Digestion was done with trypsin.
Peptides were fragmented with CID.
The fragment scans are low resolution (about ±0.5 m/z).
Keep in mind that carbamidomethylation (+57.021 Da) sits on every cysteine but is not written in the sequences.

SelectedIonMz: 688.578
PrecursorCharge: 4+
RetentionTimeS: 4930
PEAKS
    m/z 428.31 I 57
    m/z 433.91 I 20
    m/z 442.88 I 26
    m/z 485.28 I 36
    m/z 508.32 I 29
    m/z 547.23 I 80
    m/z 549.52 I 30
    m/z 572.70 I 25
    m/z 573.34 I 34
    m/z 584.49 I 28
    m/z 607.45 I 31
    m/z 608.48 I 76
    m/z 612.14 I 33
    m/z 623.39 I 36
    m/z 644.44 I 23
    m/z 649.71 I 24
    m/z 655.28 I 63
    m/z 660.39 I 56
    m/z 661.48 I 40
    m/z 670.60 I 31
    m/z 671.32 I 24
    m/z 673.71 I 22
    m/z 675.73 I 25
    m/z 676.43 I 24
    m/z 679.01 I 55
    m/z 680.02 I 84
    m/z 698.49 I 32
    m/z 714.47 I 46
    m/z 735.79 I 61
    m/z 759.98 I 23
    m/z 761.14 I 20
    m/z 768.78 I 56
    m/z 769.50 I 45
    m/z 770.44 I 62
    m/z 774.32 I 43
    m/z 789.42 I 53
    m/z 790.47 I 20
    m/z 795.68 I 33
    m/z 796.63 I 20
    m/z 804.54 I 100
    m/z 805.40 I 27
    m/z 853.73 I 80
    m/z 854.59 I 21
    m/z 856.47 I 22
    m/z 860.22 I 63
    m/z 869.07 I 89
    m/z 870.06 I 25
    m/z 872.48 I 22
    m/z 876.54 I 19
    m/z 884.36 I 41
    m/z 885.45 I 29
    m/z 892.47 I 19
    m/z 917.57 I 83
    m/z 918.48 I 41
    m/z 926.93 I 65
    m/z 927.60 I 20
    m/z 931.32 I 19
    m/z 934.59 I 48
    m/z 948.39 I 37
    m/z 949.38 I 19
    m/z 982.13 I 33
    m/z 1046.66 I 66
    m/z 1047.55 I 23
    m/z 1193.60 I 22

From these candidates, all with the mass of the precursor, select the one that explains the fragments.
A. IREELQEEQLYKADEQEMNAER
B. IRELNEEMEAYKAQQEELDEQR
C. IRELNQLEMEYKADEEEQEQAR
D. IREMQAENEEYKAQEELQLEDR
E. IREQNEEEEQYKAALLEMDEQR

IRELNEEMEAYKAQQEELDEQR, choice B. The b and y ion matches total 5 for A, 24 for B, 4 for C, 9 for D and 9 for E.

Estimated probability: 99%
Assignments: 804.54 (y13(2+)) | 869.07 (y14(2+)) | 917.57 (b15(2+)) | 853.73 (b14(2+)) | 547.23 (y4) | 1046.66 (b17(2+) or y8) | 660.39 (y5) | 768.78 (y12(2+)) | 789.42 (y6) | 934.59 (y15(2+)) | 918.48 (y7) | 623.39 (y15(3+) or y10(2+)) | 982.13 (b16(2+)) | 508.32 (b8(2+)) | 442.88 (b7(2+)) | 759.98 (y12-H2O(2+)) | 856.47 (a7) | 790.47 (y6 isotope)